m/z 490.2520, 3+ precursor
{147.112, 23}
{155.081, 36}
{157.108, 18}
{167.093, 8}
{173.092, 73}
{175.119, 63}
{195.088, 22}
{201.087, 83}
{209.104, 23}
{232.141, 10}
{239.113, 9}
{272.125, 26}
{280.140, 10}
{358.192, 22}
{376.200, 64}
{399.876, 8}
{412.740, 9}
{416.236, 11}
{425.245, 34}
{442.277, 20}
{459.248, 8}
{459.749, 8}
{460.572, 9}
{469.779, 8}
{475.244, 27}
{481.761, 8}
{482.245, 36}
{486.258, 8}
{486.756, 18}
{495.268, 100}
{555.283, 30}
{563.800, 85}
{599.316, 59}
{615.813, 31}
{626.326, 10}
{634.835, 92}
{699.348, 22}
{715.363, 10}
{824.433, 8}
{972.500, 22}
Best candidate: AEAAHGTVTRHYR (confidence 99%)
Modified residues: none
Elemental formula: C62H97N23O19
Intensity explained: 68%
Bonds covered: 7 of 12
Measured neutral mass: 1467.734 Da
Cleavage: one end was not made by the enzyme
Order taken from the database: A1-E2, G6-T7, V8-R10, H11-Y12
Annotated peaks:
mz,ion
495.268,y8^2
634.835,y11^2
563.800,y9^2
201.087,b2
173.092,a2
175.119,y1
599.316,y10^2
555.283,y9-NH3^2
475.244,y3
272.125,b3
209.104,int AH
972.500,y8-NH3
195.088,int HG
157.108,y1-H2O
486.756,y8-NH3^2
416.236,y6^2
715.363,y5-NH3
280.140,int AAH
626.326,y11-NH3^2
486.258,y8-H2O^2
167.093,int HG-CO

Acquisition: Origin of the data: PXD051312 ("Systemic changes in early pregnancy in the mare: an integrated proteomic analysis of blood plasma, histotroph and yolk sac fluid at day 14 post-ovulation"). Sample organism: Equus caballus. Proteolysis was carried out with trypsin. Fragmentation was done with HCD.